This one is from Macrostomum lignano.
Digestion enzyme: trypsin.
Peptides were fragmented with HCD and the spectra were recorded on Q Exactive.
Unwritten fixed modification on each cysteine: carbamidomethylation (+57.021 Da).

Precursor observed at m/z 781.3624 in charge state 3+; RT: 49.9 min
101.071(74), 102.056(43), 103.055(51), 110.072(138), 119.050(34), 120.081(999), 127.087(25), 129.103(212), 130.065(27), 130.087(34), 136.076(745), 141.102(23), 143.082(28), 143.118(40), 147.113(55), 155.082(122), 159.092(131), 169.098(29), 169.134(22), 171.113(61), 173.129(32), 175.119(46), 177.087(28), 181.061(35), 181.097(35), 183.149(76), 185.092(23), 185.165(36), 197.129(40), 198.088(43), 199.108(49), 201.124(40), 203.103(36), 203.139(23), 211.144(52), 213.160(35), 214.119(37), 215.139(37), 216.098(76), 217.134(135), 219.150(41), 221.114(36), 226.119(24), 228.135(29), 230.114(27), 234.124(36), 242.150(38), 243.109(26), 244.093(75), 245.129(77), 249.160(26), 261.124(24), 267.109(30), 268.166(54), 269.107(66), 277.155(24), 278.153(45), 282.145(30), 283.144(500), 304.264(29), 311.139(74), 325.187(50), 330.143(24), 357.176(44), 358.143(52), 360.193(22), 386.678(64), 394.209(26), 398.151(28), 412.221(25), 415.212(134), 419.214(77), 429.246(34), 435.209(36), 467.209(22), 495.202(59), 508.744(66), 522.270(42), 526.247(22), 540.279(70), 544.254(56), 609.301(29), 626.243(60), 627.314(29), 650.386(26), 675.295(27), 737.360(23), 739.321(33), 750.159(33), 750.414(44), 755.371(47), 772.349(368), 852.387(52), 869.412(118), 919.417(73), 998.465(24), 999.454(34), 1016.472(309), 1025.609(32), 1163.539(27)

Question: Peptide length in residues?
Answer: 20 residues.

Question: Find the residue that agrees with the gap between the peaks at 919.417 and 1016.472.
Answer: Gap 97.055: proline (P), residue mass 97.053.

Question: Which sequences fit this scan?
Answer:
- YFPGLGSQSQNFPFPMEHMK: 99%

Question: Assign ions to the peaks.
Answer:
101.07,imm Q
102.06,imm E
110.07,imm H
120.08,imm F
127.09,PG-28 internal
129.10,y1-18
130.09,y1-17
136.08,imm Y
143.12,GL-28 internal
147.11,y1
155.08,PG internal
171.11,GL internal
198.09,SQ-18 internal
216.10,SQ internal
217.13,FP-28 internal
228.14,GLG internal
243.11,QN internal
245.13,FP internal
261.12,y2-17
267.11,EH internal
268.17,PGL internal
269.11,HM internal
278.15,y2
283.14,a2
311.14,b2
325.19,PGLG internal
330.14,SQN internal
358.14,PME internal
386.68,y6^2
398.15,MEH internal
412.22,PGLGS internal
415.21,y3
495.20,PMEH internal
508.74,y8^2
526.25,y4-18
540.28,PGLGSQ internal
544.25,y4
626.24,PMEHM internal
675.30,y5
739.32,PFPMEH internal
772.35,y6
919.42,y7
998.47,y8-18
1016.47,y8
1163.54,y9

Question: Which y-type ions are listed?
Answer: y1, y2, y3, y4, y5, y6, y7, y8 and y9.

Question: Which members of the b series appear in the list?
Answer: b2.

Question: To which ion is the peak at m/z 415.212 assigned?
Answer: m/z 415.212 = y3; the last 3 residues (HMK), charge 1+.

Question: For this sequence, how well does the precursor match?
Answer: By calculation the m/z is 781.3626, which means an error of -0.3 ppm.